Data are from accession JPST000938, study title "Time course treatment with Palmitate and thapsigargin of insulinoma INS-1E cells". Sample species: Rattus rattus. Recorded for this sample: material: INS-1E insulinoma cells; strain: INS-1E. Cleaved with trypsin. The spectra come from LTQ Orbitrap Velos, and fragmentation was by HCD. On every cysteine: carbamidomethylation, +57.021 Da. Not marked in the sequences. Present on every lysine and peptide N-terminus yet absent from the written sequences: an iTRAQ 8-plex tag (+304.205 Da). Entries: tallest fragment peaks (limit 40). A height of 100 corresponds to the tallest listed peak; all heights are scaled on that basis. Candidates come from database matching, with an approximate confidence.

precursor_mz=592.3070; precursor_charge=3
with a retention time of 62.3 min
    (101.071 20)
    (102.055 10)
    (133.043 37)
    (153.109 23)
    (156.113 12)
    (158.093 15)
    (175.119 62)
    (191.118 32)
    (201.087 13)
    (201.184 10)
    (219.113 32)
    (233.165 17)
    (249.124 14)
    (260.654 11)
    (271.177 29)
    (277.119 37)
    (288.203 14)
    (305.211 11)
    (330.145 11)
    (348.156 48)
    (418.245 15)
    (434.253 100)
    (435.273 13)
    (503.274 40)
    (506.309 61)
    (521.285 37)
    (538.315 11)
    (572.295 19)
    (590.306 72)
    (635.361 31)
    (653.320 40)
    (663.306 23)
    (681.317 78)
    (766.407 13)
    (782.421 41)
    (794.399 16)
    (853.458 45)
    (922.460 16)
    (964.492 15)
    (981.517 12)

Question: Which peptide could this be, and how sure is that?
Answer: ESCLQAFEAFLR
Conf.: 99%

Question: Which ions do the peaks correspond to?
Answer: 175.119 y1 +R, 288.203 y2 +L, 435.273 y3 +F, 506.309 y4 +A, 635.361 y5 +E, 782.421 y6 +F, 853.458 y7 +A, 981.517 y8 +Q, 434.253 b1 +E, 521.285 b2 +S, 681.317 b3 +C, 794.399 b4 +L, 922.460 b5 +Q, 158.093 y1-NH3, 271.177 y2-NH3, 418.245 y3-NH3, 964.492 y8-NH3, 503.274 b2-H2O, 663.306 b3-H2O, 653.320 a3, 766.407 a4, 191.118 internal AF-CO, 201.087 internal EA, 219.113 internal AF, 249.124 internal FE-CO, 277.119 internal FE, 330.145 internal AFE-H2O, 348.156 internal AFE, 101.071 Imm-Q, 102.055 Imm-E, 133.043 Imm-C(cam), 305.211 intact tag

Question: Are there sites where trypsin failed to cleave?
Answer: No site was missed.

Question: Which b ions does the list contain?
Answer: b1, b2, b3, b4 and b5.

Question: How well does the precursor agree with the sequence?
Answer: Theoretical m/z 592.3082; mass error -2.0 ppm.